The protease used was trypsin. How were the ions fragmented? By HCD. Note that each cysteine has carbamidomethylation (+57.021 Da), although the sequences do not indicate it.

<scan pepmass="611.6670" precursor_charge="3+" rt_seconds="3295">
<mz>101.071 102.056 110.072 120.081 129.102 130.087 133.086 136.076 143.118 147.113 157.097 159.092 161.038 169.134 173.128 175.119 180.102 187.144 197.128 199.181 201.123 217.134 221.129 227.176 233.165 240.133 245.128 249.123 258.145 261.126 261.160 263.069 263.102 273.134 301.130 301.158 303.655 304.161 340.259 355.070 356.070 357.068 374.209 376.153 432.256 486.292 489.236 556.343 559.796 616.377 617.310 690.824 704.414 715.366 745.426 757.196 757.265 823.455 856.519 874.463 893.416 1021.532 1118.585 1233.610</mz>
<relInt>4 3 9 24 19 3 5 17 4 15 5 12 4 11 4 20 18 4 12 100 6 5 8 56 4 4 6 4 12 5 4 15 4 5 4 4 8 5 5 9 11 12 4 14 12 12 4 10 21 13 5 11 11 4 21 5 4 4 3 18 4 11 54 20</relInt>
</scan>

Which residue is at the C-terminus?
Arginine, written R.

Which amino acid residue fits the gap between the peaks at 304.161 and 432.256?
They sit 128.095 apart, and that matches lysine (K) (residue mass 128.095).

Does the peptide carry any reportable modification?
Yes, specifically oxidation on M5.

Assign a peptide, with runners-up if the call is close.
{"LIILM[Oxidation]DPFEEALKER": "near certain, 99%"}

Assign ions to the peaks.
m/z 175.12: y1
m/z 304.16: y2
m/z 432.26: y3
m/z 616.38: y5
m/z 745.43: y6
m/z 874.46: y7
m/z 1021.53: y8
m/z 1118.59: y9
m/z 559.80: y9++
m/z 1233.61: y10
m/z 617.31: y10++
m/z 690.82: y11++
m/z 227.18: b2
m/z 340.26: b3
m/z 199.18: a2
m/z 217.13: internal-PF-CO
m/z 240.13: internal-KE-H2O
m/z 245.13: internal-PF
m/z 258.15: internal-KE
m/z 261.13: internal-LM[Oxidation]
m/z 263.07: internal-M[Oxidation]D
m/z 374.21: internal-ILM[Oxidation]
m/z 376.15: internal-LM[Oxidation]D
m/z 489.24: internal-ILM[Oxidation]D
m/z 102.06: immonium E
m/z 120.08: immonium F

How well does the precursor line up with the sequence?
A theoretical m/z of 611.6657 puts the error at +2.1 ppm.

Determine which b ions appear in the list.
b2 and b3.